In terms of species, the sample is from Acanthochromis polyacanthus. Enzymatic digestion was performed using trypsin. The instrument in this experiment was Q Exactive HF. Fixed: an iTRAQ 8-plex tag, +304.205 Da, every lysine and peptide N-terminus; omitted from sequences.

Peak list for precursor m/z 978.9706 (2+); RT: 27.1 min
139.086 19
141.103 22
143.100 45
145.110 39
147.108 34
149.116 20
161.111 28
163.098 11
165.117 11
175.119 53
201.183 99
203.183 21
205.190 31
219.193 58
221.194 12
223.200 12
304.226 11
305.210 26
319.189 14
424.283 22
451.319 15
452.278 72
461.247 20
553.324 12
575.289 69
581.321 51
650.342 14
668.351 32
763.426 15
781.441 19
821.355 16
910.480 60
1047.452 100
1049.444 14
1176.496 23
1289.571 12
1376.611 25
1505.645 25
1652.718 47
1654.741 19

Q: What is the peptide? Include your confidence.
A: FESLEPEMN[+0.9840]NQASR
Confidence: 0.95

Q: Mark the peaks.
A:
mz,ion
175.119,y1
305.210,tag ion
424.283,a1
452.278,b1
461.247,y4
553.324,a2
575.289,y5
581.321,b2
650.342,b3-H2O
668.351,b3
763.426,b4-H2O
781.441,b4
821.355,y7
910.480,b5
1047.452,y9
1176.496,y10
1289.571,y11
1376.611,y12
1505.645,y13

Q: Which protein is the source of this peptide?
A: Spectrin beta chain (A0A3Q1EPW2), residues 869 to 882; number of other genes with the same peptide: 3.